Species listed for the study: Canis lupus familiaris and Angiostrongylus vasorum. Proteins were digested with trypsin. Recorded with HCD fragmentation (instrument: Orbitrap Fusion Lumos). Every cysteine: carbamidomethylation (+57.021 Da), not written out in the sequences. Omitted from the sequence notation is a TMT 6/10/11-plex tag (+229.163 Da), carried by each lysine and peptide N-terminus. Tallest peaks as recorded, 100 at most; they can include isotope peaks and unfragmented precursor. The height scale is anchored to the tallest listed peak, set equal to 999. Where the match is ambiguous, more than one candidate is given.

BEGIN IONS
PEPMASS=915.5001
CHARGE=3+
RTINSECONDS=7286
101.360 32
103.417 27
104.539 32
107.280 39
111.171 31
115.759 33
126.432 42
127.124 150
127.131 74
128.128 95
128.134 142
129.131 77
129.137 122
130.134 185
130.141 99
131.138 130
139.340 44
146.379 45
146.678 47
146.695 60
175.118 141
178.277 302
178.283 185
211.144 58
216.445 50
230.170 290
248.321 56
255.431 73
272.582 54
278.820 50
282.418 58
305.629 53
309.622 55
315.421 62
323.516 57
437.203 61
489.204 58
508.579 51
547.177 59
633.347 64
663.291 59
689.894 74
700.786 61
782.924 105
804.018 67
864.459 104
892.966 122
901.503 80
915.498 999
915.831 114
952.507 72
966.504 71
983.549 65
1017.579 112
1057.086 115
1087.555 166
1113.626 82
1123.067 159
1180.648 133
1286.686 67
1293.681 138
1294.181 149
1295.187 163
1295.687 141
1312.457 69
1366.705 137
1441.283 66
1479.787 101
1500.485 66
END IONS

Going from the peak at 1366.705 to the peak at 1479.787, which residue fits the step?
That is a gap of 113.082, so it matches leucine or isoleucine (L/I) (residue mass 113.084).

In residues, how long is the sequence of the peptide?
The peptide is 19 residues long.

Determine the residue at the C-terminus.
It is arginine (R).

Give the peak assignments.
tag reporter (127.12) | tag reporter (127.13) | tag reporter (128.13) | tag reporter (128.13) | tag reporter (129.13) | tag reporter (129.14) | tag reporter (130.13) | tag reporter (130.14) | tag reporter (131.14) | y1 (175.12) | whole tag (230.17) | b6++ (633.35) | b7++ (689.89) | b9++ (782.92) | b10++ (864.46) | b11++ (892.97) | prec+++ (915.50) | prec+++ isotope (915.83) | b12++ (966.50) | y15++ (983.55) | y9 (1017.58) | y16++ (1057.09) | b14++ (1087.56) | y17++ (1113.63) | b15++ (1123.07) | y10 (1180.65) | y12 (1366.71) | y13 (1479.79)

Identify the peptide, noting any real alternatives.
CELFEKLGEYGFQNALLVR, 99%

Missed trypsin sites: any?
1, located after K6.

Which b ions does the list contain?
b6, b7, b9, b10, b11, b12, b14 and b15.

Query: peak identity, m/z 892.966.
At m/z 892.966: b11++, corresponding to the first 11 residues (CELFEKLGEYG), charge 2+.

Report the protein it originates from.
Albumin (ALB, P49822, Canis lupus), residues 416 to 434.